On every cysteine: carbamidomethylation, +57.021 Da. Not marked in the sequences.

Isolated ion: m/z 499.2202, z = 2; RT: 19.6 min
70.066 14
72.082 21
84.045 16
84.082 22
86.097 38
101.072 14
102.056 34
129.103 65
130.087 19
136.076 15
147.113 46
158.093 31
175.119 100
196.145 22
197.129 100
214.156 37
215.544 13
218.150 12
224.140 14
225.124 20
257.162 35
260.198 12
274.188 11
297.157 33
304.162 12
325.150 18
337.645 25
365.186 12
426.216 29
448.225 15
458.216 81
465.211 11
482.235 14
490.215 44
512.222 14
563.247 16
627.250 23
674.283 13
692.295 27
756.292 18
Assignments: y(1)+ +K = 147.11, y(2)+ +A = 218.15, y(3)+ +M[+15.9949] = 365.19, y(4)+ +M[+15.9949] = 512.22, y(5)+ +D = 627.25, y(6)+ +E = 756.29, y(1)-H2O+ = 129.10, y(1)-NH3+ = 130.09, y(4)-CH4SO+ = 448.23, y(5)-CH4SO+ = 563.25, y(6)-CH4SO+ = 692.30, b(2)-H2O+ = 224.14, b(2)-NH3+ = 225.12, a(1)+ = 101.07, a(2)+ = 214.16, prec-H2O++ = 490.22, imm E-H2O = 84.05, imm K-NH3 = 84.08, imm L/I = 86.10, imm E = 102.06
Proposed peptides:
#1 QLEDM[+15.9949]M[+15.9949]AK (confidence 99%)
Mods: oxidation on M5 and oxidation on M6 | Formula: C39H68N10O16S2 | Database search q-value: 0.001 | Source protein: Calmodulin (Esi_0019_0013, D8LH46) | Neutral mass: 996.426 Da | Order not shown by the fragments: Q1-L2

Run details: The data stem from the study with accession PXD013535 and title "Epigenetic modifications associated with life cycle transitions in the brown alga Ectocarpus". The sample derives from Ectocarpus siliculosus. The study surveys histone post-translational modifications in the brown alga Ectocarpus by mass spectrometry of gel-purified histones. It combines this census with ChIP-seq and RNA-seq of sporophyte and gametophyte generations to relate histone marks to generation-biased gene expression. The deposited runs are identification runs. Sample details: strain: Ec32; material: histones from isolated nuclei; extract: acid-extracted histones, SDS-PAGE gel band, protease digest. The proteins were cleaved with trypsin. The measurements used Q Exactive HF-X as the mass spectrometer and HCD for fragmentation.